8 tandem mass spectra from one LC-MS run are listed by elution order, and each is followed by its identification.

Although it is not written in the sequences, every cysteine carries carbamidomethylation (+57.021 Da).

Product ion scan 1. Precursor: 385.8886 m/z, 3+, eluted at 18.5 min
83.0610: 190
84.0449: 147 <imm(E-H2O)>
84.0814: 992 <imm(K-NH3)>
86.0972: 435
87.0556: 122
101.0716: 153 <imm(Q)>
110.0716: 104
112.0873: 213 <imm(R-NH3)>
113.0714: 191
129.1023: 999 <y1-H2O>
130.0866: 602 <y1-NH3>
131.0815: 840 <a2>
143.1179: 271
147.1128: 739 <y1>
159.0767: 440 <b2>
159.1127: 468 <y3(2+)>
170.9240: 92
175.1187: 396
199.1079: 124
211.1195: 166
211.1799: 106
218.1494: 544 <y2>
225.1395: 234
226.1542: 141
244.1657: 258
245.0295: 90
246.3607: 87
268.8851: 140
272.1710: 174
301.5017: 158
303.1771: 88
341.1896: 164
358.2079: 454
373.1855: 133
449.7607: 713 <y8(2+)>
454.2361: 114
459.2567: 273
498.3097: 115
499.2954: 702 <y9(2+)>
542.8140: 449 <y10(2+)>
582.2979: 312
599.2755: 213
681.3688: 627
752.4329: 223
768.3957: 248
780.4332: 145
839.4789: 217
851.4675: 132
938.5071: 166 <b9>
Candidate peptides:
1. ASVARPEQVAK (very strong)
Neutral mass: 1154.644 Da | Order not shown by the fragments: A4-Q8

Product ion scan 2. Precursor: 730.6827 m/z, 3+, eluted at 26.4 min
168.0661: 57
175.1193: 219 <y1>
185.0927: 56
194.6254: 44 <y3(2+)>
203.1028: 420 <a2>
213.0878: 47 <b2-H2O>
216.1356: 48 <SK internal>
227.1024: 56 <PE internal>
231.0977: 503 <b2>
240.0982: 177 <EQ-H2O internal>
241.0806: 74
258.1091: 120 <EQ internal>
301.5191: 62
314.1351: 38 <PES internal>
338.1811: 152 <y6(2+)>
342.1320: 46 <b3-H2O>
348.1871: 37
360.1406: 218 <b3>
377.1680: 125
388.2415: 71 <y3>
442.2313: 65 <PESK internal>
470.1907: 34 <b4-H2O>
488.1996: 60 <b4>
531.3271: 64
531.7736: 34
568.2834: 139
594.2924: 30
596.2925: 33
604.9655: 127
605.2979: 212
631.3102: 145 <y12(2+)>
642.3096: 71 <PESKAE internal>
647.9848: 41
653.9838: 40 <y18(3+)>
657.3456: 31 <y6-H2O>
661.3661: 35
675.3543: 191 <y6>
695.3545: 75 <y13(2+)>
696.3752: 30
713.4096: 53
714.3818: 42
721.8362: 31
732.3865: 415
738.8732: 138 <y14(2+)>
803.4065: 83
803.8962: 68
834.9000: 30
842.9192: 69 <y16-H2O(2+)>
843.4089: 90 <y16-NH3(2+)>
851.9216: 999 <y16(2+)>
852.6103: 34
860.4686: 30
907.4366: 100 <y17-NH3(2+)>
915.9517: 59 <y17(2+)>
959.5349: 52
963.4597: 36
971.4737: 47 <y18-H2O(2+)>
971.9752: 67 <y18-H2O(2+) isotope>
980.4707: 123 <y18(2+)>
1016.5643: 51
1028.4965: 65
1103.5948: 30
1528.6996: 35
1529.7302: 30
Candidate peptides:
1. TEEQPESKAETAVDSAEGRR (very strong)
Neutral mass: 2189.026 Da | Order not shown by the fragments: T1-E2, P5-E6, A9-D14, S15-E17, G18-R19

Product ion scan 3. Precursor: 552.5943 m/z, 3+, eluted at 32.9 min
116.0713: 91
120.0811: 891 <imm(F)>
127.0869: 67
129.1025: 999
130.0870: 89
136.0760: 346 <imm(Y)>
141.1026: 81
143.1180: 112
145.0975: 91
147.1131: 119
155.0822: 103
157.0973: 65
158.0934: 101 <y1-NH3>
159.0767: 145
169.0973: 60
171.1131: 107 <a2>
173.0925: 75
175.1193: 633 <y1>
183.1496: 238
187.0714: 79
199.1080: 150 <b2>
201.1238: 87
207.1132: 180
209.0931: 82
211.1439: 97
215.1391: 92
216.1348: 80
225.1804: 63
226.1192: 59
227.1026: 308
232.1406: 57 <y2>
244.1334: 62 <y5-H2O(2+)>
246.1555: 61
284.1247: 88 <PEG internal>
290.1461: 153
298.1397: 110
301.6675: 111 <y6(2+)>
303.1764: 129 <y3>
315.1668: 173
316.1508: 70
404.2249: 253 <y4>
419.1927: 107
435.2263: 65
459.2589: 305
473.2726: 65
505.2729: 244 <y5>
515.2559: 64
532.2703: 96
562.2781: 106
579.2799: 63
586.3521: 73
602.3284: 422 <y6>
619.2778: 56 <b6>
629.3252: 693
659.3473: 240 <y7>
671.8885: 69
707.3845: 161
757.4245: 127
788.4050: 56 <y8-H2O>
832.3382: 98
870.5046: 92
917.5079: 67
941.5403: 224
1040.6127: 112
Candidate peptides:
1. TPEGYASGSFGPTTAGR (very strong)
Neutral mass: 1654.761 Da | Order not shown by the fragments: T1-P2, E3-A6, S7-F10

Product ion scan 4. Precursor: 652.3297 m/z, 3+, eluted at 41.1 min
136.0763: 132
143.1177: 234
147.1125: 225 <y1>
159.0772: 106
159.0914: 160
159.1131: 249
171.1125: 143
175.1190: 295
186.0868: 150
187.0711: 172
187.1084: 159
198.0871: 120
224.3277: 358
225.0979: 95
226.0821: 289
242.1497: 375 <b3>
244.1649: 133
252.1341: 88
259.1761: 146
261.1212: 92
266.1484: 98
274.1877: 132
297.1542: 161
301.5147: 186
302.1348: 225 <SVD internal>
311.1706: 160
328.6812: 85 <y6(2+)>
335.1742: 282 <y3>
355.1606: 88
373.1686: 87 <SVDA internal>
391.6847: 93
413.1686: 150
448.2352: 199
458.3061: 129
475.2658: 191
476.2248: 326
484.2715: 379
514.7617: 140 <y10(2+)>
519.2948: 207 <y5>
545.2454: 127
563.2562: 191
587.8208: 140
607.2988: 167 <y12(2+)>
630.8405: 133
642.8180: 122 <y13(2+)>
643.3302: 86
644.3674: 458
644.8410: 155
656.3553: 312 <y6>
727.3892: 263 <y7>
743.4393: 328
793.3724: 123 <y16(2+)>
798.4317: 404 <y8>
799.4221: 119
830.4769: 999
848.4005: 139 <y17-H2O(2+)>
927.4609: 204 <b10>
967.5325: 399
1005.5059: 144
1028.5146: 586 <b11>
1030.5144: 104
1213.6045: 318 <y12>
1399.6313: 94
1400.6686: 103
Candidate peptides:
1. AGIQSVDAGQTEAAHALGMK (very strong)
Neutral mass: 1953.967 Da | Order not shown by the fragments: A1-I3, S5-D7, G9-Q10, A16-L17, G18-M19

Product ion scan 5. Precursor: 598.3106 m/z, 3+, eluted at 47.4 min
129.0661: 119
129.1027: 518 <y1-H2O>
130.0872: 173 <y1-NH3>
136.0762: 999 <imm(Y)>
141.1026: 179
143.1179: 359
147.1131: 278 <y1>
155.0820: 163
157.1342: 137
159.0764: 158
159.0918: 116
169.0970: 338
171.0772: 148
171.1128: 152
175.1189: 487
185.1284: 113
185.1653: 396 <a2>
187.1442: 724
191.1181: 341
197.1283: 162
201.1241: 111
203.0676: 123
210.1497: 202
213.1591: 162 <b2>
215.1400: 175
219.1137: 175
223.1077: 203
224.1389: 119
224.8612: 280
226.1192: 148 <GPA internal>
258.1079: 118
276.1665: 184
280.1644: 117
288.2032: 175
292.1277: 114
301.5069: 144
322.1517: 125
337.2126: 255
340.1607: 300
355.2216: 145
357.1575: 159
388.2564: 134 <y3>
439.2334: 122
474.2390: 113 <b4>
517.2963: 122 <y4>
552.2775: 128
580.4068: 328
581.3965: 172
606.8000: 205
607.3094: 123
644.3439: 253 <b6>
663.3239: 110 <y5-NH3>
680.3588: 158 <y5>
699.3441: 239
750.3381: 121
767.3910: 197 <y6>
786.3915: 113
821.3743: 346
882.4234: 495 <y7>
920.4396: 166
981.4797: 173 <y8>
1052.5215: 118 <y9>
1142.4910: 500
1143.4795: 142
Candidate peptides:
1. IVCTLGPAVDSYEQLK (very strong)
Neutral mass: 1791.910 Da | Order not shown by the fragments: I1-V2, C3-T4, L5-G6, Q14-L15

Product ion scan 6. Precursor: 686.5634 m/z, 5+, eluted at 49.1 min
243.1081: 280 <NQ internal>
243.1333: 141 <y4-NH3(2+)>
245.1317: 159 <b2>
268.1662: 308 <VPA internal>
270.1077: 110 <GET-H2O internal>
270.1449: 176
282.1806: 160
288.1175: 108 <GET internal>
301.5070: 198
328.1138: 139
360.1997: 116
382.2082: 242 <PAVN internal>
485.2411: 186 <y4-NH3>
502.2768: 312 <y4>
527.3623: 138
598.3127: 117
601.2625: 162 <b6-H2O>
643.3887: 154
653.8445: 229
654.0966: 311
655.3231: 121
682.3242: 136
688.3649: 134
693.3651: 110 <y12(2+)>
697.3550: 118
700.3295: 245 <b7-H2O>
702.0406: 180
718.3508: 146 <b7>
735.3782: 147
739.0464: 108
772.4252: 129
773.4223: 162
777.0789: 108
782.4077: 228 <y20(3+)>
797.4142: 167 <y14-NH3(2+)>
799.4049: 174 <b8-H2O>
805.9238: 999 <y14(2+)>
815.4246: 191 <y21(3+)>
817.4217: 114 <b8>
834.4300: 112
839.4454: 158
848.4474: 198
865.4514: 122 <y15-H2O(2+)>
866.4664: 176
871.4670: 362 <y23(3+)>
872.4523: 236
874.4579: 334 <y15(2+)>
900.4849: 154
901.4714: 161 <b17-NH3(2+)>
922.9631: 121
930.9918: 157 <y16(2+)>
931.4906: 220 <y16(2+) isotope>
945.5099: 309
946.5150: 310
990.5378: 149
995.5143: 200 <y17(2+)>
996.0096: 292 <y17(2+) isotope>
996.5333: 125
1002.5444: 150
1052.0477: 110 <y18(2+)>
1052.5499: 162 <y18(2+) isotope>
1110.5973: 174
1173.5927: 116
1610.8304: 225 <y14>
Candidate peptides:
1. LMGETSVVPAVNQIELHPQLQQSGVRDFHAK (strong)
Neutral mass: 3427.781 Da | Order not shown by the fragments: L1-M2, G3-V7, P9-A10, N12-Q13, P18-Q19, L20-D27, F28-K31

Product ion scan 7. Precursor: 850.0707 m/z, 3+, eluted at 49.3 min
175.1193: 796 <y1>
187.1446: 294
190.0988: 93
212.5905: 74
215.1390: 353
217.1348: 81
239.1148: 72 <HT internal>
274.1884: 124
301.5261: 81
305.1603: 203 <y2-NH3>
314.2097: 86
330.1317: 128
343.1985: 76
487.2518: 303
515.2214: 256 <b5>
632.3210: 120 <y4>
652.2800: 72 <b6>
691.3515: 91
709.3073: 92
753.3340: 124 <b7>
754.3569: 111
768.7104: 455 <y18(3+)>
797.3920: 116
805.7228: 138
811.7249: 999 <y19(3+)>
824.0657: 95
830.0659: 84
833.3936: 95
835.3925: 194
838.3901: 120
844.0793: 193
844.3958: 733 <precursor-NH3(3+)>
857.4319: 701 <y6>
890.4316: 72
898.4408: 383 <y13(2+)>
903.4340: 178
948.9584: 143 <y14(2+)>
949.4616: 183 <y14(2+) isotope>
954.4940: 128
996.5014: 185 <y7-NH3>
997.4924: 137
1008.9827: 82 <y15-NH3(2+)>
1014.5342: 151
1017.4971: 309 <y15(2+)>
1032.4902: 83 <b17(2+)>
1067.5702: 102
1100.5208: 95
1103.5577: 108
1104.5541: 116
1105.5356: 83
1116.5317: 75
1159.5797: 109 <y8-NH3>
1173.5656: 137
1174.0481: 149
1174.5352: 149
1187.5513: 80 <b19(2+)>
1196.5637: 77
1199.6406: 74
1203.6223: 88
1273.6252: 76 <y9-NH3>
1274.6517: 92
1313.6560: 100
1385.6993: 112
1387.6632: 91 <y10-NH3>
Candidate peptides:
1. DEGGRHTPFFNNYRPQFYFR (strong)
Neutral mass: 2547.190 Da | Order not shown by the fragments: G3-R5, P8-R14, P15-Q16, Y18-F19

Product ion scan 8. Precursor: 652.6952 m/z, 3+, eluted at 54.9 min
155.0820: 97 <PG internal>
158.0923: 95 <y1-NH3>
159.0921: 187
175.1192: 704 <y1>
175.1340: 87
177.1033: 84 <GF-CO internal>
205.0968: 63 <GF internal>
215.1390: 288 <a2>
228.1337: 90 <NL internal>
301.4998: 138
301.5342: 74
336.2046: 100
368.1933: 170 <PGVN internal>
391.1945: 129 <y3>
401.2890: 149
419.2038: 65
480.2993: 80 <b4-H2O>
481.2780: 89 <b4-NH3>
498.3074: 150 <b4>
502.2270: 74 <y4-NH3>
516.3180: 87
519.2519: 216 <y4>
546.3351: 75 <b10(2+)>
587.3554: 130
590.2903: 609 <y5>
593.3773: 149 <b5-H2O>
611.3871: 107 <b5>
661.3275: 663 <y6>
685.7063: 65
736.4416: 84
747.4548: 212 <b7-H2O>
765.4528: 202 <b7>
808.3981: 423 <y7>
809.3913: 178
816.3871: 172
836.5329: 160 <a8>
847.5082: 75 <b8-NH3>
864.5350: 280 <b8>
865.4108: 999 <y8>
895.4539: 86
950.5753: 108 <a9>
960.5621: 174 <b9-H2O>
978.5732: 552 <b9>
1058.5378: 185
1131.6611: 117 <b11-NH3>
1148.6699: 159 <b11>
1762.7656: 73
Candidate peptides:
1. EIVRLPGVNLGFAAQTDR (very strong)
Neutral mass: 1955.064 Da | Order not shown by the fragments: E1-R4, P6-G7, T16-D17
Apparently also in the isolation window: VVHETLTDWFDRNPNEAADIIR, 4+, precursor 653.58. Ions: b3 336.2046, y3 401.2890, y4 516.3180, y5 587.3554, b8 895.4539

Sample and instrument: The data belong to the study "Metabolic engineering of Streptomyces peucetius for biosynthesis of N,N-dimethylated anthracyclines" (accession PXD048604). The origin of the sample is Streptomyces peucetius subsp. caesius. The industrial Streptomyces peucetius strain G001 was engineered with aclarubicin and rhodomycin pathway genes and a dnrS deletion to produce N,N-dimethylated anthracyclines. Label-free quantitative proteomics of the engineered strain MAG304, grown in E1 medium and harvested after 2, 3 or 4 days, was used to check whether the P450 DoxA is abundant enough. The enzyme used for digestion was trypsin. Measured on Q Exactive HF (HCD).